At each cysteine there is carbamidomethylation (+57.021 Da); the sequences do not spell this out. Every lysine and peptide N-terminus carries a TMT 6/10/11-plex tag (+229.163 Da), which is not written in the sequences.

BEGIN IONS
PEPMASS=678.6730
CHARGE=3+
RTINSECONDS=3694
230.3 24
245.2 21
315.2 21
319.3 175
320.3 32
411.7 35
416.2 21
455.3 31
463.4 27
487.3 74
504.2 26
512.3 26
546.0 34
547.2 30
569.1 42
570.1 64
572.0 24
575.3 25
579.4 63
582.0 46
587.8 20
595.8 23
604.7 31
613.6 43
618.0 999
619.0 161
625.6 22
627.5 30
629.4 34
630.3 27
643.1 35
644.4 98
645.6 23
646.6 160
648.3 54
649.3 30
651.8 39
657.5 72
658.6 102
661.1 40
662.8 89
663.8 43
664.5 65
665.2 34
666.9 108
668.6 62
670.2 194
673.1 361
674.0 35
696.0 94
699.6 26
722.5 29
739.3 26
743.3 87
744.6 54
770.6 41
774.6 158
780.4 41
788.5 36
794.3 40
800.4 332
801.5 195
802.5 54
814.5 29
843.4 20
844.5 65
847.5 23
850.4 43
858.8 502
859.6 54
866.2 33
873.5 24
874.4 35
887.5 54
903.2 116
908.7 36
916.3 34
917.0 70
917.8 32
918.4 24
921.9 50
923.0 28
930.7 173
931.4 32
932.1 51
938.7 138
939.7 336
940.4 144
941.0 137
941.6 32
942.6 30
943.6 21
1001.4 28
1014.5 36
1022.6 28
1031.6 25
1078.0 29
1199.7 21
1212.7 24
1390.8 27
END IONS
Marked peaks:
319.3,y(3) +GSR
547.2,y(5) +VE
644.4,y(6) +P
800.4,y(8) +GV
774.6,y(16)^2
487.3,b(3) +GAE
629.4,b(5) +AA
618.0,b(11)^2
1390.8,b(13) +GV
696.0,b(13)^2
858.8,b(16)^2 +PVE
930.7,b(18)^2 +GS
646.6,y(13)^2 or b(12)^2
743.3,y(7) or b(6)
673.1,parent-H2O^3
645.6,y(6)+i
801.5,y(8)+i
Peptide candidates: {"GAEAANVTGPDGVPVEGSR with a sodium ion in place of a proton (+21.982 Da) (unlocalised)": 0.90}
Precursor neutral mass: 2032.997 Da

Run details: Species: Homo sapiens. The protease here was trypsin. MS instrument: Orbitrap Fusion Lumos | fragmentation: CID. Fragment tolerance: 0.5 m/z.